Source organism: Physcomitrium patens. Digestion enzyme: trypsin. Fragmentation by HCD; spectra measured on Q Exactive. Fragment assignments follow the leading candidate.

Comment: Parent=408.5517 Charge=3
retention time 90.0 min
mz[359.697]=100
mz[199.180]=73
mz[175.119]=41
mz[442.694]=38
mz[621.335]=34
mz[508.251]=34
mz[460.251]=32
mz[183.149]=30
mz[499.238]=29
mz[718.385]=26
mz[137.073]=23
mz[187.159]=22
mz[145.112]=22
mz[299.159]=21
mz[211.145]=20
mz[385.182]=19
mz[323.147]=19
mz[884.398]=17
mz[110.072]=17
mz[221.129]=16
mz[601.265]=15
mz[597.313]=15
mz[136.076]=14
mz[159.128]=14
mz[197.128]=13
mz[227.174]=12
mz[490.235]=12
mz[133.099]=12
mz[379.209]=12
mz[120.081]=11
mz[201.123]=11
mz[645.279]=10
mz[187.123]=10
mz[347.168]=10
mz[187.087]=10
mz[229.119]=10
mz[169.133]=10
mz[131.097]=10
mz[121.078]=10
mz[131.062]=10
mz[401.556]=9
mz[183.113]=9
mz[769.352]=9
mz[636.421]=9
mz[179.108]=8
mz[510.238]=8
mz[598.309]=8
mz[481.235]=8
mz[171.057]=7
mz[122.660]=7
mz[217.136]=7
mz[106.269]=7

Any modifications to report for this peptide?
None.

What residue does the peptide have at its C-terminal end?
Arginine [R].

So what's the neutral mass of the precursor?
1222.633 Da, i.e. (m/z − 1.00728) × 3.

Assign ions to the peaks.
199.180 → a2+
175.119 → y1+
442.694 → y8++
460.251 → y4+
499.238 → y9++
299.159 → y5++
385.182 → y7++
884.398 → y8+
110.072 → H immonium
597.313 → y5+
227.174 → b2+
490.235 → y9-H2O++
769.352 → y7+

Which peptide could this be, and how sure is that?
#1 ILLDGDHGIDR | high

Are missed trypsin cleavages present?
No site was missed.

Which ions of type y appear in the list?
y1, y4, y5, y7, y8 and y9.